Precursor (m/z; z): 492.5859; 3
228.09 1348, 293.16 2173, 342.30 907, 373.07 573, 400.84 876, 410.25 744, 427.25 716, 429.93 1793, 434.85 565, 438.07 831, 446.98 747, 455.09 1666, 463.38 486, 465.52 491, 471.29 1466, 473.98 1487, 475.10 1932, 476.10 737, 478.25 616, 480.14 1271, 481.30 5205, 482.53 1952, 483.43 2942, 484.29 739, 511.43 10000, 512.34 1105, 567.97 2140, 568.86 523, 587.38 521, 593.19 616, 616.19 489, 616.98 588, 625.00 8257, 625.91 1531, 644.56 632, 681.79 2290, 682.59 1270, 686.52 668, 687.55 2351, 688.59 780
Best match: LNNIYIM(ox)AHSGAR 99%
Elemental formula: C63H102N20O19S
Calculated mass: 1474.7351 Da
Error: +0.5 ppm
Explained intensity: 47%
Cleavages seen: 7 of 12
Taxon: Clostridioides difficile
Precursor neutral mass: 1474.736 Da
Assignments:
* 511.43 = y9++
* 625.00 = y11++
* 681.79 = y12++
* 567.97 = y10++
* 475.10 = b8++
* 429.93 = y8++
* 455.09 = b4+ or y12+++
* 228.09 = b2+ or y2-H2O+
* 342.30 = b3+
* 587.38 = b10++

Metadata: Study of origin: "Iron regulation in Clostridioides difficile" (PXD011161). Taxon: Clostridioides difficile 050-P50-2011. Conditions of this sample: material: cells (cytoplasmic proteome); genotype: wild type; treatment: high iron; dose: 15 µM iron; time: exponential growth phase; medium: Clostridium difficile minimal medium (CDMM). Proteins were subjected to digestion with trypsin. The instrument in this experiment was LTQ Orbitrap Elite; ions were fragmented by CID. Fragment tolerance: 0.5 m/z.